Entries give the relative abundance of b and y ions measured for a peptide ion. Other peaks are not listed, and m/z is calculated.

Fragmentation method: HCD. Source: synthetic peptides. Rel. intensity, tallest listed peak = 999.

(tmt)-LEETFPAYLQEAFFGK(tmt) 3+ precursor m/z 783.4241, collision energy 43
m/z=343.254, abundance=80, id=b1 / m/z=376.276, abundance=180, id=y1 / m/z=433.297, abundance=789, id=y2 / m/z=472.297, abundance=130, id=b2 / m/z=580.366, abundance=609, id=y3 / m/z=601.339, abundance=300, id=b3 / m/z=702.387, abundance=689, id=b4 / m/z=727.434, abundance=310, id=y4 / m/z=798.471, abundance=240, id=y5 / m/z=849.456, abundance=999, id=b5 /
m/z=927.514, abundance=100, id=y6 / m/z=946.508, abundance=80, id=b6 / m/z=1017.545, abundance=629, id=b7 / m/z=1180.609, abundance=130, id=b8 / m/z=1293.693, abundance=80, id=b9

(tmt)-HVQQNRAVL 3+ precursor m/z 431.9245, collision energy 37
m/z=132.102, abundance=100, id=y1 / m/z=184.118, abundance=130, id=b1^2+ / m/z=231.170, abundance=40, id=y2 / m/z=233.652, abundance=20, id=b2^2+ / m/z=297.682, abundance=70, id=b3^2+ / m/z=367.229, abundance=999, id=b1 / m/z=418.732, abundance=30, id=b5^2+ / m/z=458.309, abundance=20, id=y4 / m/z=466.298, abundance=250, id=b2 / m/z=496.783, abundance=290, id=b6^2+ /
m/z=532.302, abundance=80, id=b7^2+ / m/z=572.352, abundance=110, id=y5 / m/z=594.356, abundance=80, id=b3 / m/z=700.410, abundance=180, id=y6 / m/z=722.415, abundance=10, id=b4 / m/z=828.469, abundance=70, id=y7

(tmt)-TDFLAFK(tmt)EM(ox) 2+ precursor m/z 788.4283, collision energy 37
m/z=166.053, abundance=20, id=y1 / m/z=331.218, abundance=170, id=b1 / m/z=446.245, abundance=999, id=b2 / m/z=593.313, abundance=470, id=b3 / m/z=641.384, abundance=480, id=b7^2+ / m/z=652.354, abundance=40, id=y3 / m/z=705.905, abundance=420, id=b8^2+ / m/z=706.397, abundance=709, id=b4 / m/z=777.434, abundance=629, id=b5 / m/z=799.422, abundance=50, id=y4 /
m/z=870.459, abundance=30, id=y5 / m/z=924.503, abundance=320, id=b6 / m/z=983.543, abundance=50, id=y6 / m/z=1130.612, abundance=50, id=y7 / m/z=1245.639, abundance=20, id=y8

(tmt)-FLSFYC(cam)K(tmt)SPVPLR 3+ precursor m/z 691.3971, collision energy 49
m/z=175.119, abundance=999, id=y1 / m/z=288.203, abundance=50, id=y2 / m/z=377.239, abundance=819, id=b1 / m/z=385.256, abundance=410, id=y3 / m/z=484.324, abundance=40, id=y4 / m/z=490.323, abundance=370, id=b2 / m/z=577.355, abundance=559, id=b3 / m/z=581.377, abundance=240, id=y5 / m/z=668.409, abundance=130, id=y6 / m/z=674.884, abundance=20, id=y9^2+ /
m/z=702.891, abundance=90, id=b7^2+ / m/z=724.423, abundance=300, id=b4 / m/z=746.407, abundance=90, id=b8^2+ / m/z=748.418, abundance=30, id=y10^2+ / m/z=887.486, abundance=160, id=b5 / m/z=1047.517, abundance=50, id=b6

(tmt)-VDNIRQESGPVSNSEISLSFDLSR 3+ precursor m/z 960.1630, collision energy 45
m/z=175.119, abundance=669, id=y1 / m/z=262.151, abundance=150, id=y2 / m/z=329.239, abundance=210, id=b1 / m/z=375.235, abundance=999, id=y3 / m/z=414.250, abundance=100, id=b5^2+ / m/z=444.266, abundance=589, id=b2 / m/z=490.262, abundance=90, id=y4 / m/z=542.801, abundance=110, id=b7^2+ / m/z=558.308, abundance=549, id=b3 / m/z=586.317, abundance=60, id=b8^2+ /
m/z=614.828, abundance=270, id=b9^2+ / m/z=637.330, abundance=90, id=y5 / m/z=663.354, abundance=180, id=b10^2+ / m/z=671.393, abundance=280, id=b4 / m/z=712.888, abundance=190, id=b11^2+ / m/z=724.362, abundance=160, id=y6 / m/z=756.404, abundance=160, id=b12^2+ / m/z=813.426, abundance=220, id=b13^2+ / m/z=827.494, abundance=80, id=b5 / m/z=837.446, abundance=110, id=y7 /
m/z=856.942, abundance=100, id=b14^2+ / m/z=921.463, abundance=190, id=b15^2+ / m/z=924.479, abundance=290, id=y8 / m/z=1037.563, abundance=170, id=y9 / m/z=1084.595, abundance=50, id=b7 / m/z=1166.605, abundance=90, id=y10 / m/z=1171.627, abundance=30, id=b8 / m/z=1218.112, abundance=30, id=y22^2+ / m/z=1228.648, abundance=70, id=b9 / m/z=1253.637, abundance=100, id=y11 /
m/z=1367.680, abundance=30, id=y12 / m/z=1454.712, abundance=80, id=y13 / m/z=1650.833, abundance=30, id=y15

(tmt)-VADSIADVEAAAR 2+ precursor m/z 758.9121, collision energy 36
m/z=175.119, abundance=999, id=y1 / m/z=246.156, abundance=130, id=y2 / m/z=317.193, abundance=60, id=y3 / m/z=329.239, abundance=559, id=b1 / m/z=388.230, abundance=460, id=y4 / m/z=400.276, abundance=709, id=b2 / m/z=515.303, abundance=609, id=b3 / m/z=602.335, abundance=200, id=b4 / m/z=616.341, abundance=639, id=y6 / m/z=715.419, abundance=120, id=b5 /
m/z=731.368, abundance=50, id=y7 / m/z=786.456, abundance=70, id=b6 / m/z=802.405, abundance=50, id=y8 / m/z=901.483, abundance=270, id=b7 / m/z=915.489, abundance=30, id=y9 / m/z=1000.551, abundance=40, id=b8 / m/z=1002.521, abundance=160, id=y10 / m/z=1117.548, abundance=20, id=y11 / m/z=1129.594, abundance=20, id=b9 / m/z=1188.585, abundance=60, id=y12 /
m/z=1200.631, abundance=10, id=b10

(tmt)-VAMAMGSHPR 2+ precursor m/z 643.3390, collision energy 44
m/z=175.119, abundance=609, id=y1 / m/z=272.172, abundance=969, id=y2 / m/z=329.239, abundance=999, id=b1 / m/z=400.276, abundance=979, id=b2 / m/z=409.231, abundance=170, id=y3 / m/z=496.263, abundance=80, id=y4 / m/z=531.316, abundance=749, id=b3 / m/z=553.284, abundance=160, id=y5 / m/z=602.353, abundance=839, id=b4 / m/z=684.325, abundance=170, id=y6 /
m/z=733.394, abundance=350, id=b5 / m/z=755.362, abundance=200, id=y7 / m/z=790.415, abundance=629, id=b6 / m/z=877.447, abundance=450, id=b7 / m/z=886.402, abundance=280, id=y8 / m/z=957.439, abundance=539, id=y9

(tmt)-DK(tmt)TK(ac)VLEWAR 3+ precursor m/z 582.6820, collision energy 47
m/z=175.119, abundance=929, id=y1 / m/z=246.156, abundance=130, id=y2 / m/z=345.197, abundance=370, id=b1 / m/z=351.731, abundance=50, id=b2^2+ / m/z=402.255, abundance=160, id=b3^2+ / m/z=432.235, abundance=450, id=y3 / m/z=487.308, abundance=999, id=b4^2+ / m/z=536.842, abundance=569, id=b5^2+ / m/z=561.278, abundance=120, id=y4 / m/z=593.384, abundance=180, id=b6^2+ /
m/z=657.905, abundance=110, id=b7^2+ / m/z=674.362, abundance=190, id=y5 / m/z=701.424, abundance=90, id=y9^2+ / m/z=702.455, abundance=50, id=b2 / m/z=773.430, abundance=120, id=y6 / m/z=943.536, abundance=70, id=y7 / m/z=973.608, abundance=30, id=b4 / m/z=1044.584, abundance=70, id=y8

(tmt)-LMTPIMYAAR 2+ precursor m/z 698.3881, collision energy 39
m/z=175.119, abundance=969, id=y1 / m/z=246.156, abundance=90, id=y2 / m/z=317.193, abundance=110, id=y3 / m/z=343.254, abundance=999, id=b1 / m/z=411.221, abundance=20, id=y7^2+ / m/z=474.295, abundance=659, id=b2 / m/z=480.257, abundance=120, id=y4 / m/z=575.342, abundance=819, id=b3 / m/z=611.297, abundance=120, id=y5 / m/z=672.395, abundance=20, id=b4 /
m/z=724.381, abundance=50, id=y6 / m/z=785.479, abundance=719, id=b5 / m/z=821.434, abundance=649, id=y7 / m/z=916.520, abundance=569, id=b6 / m/z=922.482, abundance=260, id=y8 / m/z=1053.522, abundance=609, id=y9 / m/z=1079.583, abundance=130, id=b7 / m/z=1150.620, abundance=110, id=b8 / m/z=1221.657, abundance=120, id=b9

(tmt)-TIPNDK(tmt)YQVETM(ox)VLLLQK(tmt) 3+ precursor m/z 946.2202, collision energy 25
m/z=376.276, abundance=749, id=y1 / m/z=444.302, abundance=500, id=b2 / m/z=504.334, abundance=749, id=y2 / m/z=617.418, abundance=500, id=y3 / m/z=709.906, abundance=250, id=b8^2+ / m/z=730.502, abundance=500, id=y4 / m/z=759.440, abundance=500, id=b9^2+ / m/z=770.425, abundance=500, id=b5 / m/z=823.961, abundance=500, id=b10^2+ / m/z=843.586, abundance=500, id=y5 /
m/z=874.485, abundance=250, id=b11^2+ / m/z=948.003, abundance=250, id=b12^2+ / m/z=997.537, abundance=749, id=b13^2+ / m/z=1034.118, abundance=749, id=y13^2+ / m/z=1054.079, abundance=749, id=b14^2+ / m/z=1110.621, abundance=999, id=b15^2+ / m/z=1167.163, abundance=749, id=b16^2+ / m/z=1197.179, abundance=749, id=y16^2+ / m/z=1231.193, abundance=500, id=b17^2+

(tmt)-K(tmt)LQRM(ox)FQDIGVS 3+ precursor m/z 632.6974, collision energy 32
m/z=106.050, abundance=203, id=y1 / m/z=205.118, abundance=186, id=y2 / m/z=262.140, abundance=34, id=y3 / m/z=294.218, abundance=68, id=b1^2+ / m/z=350.760, abundance=34, id=b2^2+ / m/z=414.789, abundance=34, id=b3^2+ / m/z=492.840, abundance=68, id=b4^2+ / m/z=566.357, abundance=34, id=b5^2+ / m/z=587.428, abundance=34, id=b1 / m/z=639.891, abundance=17, id=b6^2+ /
m/z=703.921, abundance=68, id=b7^2+ / m/z=761.434, abundance=677, id=b8^2+ / m/z=817.976, abundance=169, id=b9^2+ / m/z=846.487, abundance=999, id=b10^2+ / m/z=896.021, abundance=51, id=b11^2+

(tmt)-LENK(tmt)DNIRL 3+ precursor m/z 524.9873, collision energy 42
m/z=132.102, abundance=39, id=y1 / m/z=288.203, abundance=118, id=y2 / m/z=343.254, abundance=255, id=b1 / m/z=401.287, abundance=59, id=y3 / m/z=472.297, abundance=470, id=b2 / m/z=494.311, abundance=39, id=y6^2+ / m/z=515.330, abundance=470, id=y4 / m/z=529.816, abundance=999, id=b5^2+ / m/z=551.333, abundance=157, id=y7^2+ / m/z=586.340, abundance=137, id=b3 /
m/z=586.837, abundance=803, id=b6^2+ / m/z=615.854, abundance=215, id=y8^2+ / m/z=630.357, abundance=78, id=y5 / m/z=643.379, abundance=294, id=b7^2+ / m/z=1101.658, abundance=39, id=y7

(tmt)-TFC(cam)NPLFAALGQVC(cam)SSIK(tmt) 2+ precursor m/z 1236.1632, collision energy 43
m/z=331.218, abundance=599, id=b1 / m/z=376.276, abundance=699, id=y1 / m/z=478.286, abundance=380, id=b2 / m/z=489.360, abundance=200, id=y2 / m/z=576.392, abundance=190, id=y3 / m/z=638.317, abundance=430, id=b3 / m/z=663.424, abundance=220, id=y4 / m/z=752.360, abundance=999, id=b4 / m/z=823.455, abundance=280, id=y5 / m/z=849.413, abundance=270, id=b5 /
m/z=922.523, abundance=140, id=y6 / m/z=962.497, abundance=380, id=b6 / m/z=1107.603, abundance=160, id=y8 / m/z=1109.565, abundance=240, id=b7 / m/z=1180.602, abundance=160, id=b8 / m/z=1220.687, abundance=60, id=y9 / m/z=1251.639, abundance=100, id=b9 / m/z=1291.724, abundance=40, id=y10 / m/z=1362.761, abundance=50, id=y11